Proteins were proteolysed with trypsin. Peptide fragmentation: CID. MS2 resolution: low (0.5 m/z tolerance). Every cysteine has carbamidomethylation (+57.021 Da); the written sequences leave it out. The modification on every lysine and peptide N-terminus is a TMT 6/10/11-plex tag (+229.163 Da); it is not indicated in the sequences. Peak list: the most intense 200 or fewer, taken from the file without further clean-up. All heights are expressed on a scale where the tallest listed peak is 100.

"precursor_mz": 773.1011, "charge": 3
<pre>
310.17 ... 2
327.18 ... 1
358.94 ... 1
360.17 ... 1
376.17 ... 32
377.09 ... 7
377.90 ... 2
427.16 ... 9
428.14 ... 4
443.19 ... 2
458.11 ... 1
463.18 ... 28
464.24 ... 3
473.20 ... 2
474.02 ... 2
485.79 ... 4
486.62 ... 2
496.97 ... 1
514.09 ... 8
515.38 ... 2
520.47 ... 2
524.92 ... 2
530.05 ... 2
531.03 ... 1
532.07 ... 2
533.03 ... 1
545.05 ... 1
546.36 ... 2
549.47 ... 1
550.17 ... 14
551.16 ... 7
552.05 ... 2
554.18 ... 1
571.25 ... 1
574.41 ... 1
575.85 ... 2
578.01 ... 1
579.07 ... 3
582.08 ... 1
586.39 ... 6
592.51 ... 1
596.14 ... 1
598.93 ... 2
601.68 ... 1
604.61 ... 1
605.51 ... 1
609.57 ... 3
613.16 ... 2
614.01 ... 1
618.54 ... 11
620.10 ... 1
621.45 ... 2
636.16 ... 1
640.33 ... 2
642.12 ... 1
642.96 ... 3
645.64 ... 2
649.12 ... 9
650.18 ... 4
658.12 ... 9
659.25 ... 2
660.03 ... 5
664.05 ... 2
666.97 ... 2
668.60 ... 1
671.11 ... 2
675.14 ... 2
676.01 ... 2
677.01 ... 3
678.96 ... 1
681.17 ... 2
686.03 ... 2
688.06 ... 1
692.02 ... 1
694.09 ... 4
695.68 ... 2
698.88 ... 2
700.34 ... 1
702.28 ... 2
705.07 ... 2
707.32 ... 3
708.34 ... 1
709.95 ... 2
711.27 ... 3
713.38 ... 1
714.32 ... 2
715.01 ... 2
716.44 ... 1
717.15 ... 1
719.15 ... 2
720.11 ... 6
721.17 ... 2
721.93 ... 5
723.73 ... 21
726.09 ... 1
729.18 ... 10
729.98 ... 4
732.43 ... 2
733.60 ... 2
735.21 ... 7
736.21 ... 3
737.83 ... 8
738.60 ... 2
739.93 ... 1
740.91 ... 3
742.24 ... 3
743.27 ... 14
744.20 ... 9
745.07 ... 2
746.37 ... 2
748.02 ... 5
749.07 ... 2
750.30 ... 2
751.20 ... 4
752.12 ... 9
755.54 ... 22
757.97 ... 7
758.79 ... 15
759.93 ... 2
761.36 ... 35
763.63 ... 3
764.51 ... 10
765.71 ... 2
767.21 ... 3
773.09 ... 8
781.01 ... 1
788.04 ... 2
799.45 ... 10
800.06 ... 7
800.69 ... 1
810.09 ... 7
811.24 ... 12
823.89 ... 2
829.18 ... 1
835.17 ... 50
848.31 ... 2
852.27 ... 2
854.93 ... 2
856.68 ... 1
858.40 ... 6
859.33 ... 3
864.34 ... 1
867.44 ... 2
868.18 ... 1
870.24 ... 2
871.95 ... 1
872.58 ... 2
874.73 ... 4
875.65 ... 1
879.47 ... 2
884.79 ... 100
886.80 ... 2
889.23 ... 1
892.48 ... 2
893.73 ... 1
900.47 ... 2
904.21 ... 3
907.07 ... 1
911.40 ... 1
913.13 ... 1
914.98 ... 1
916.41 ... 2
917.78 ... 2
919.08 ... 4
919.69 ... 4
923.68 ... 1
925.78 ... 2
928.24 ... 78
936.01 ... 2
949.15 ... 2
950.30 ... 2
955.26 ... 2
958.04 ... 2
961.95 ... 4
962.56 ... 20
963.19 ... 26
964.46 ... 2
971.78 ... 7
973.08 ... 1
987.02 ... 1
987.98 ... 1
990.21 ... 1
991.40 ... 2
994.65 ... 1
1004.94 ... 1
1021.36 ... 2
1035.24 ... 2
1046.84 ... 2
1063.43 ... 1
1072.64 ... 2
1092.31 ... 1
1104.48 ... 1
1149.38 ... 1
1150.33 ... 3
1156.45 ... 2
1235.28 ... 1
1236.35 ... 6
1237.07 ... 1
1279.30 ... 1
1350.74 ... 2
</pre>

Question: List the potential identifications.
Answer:
  FTCIGALYSELLAVSSK	0.99

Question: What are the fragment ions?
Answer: y1 at 376.17, y2 at 463.18, y3 at 550.17, y4 at 649.12, y12^2+ at 755.54, b4 at 751.20, b6 at 879.47, b11^2+ at 743.27, b12^2+ at 799.45, b13^2+ at 835.17, b14^2+ at 884.79, b15^2+ at 928.24, y5-H2O at 702.28, b16-H2O^2+ or y16-NH3^2+ at 962.56, y2 M+1 at 464.24, y3 M+1 at 551.16, y4 M+1 at 650.18

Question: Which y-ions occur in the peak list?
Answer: y1, y2, y3, y4 and y12.

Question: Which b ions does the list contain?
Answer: b4, b6, b11, b12, b13, b14 and b15.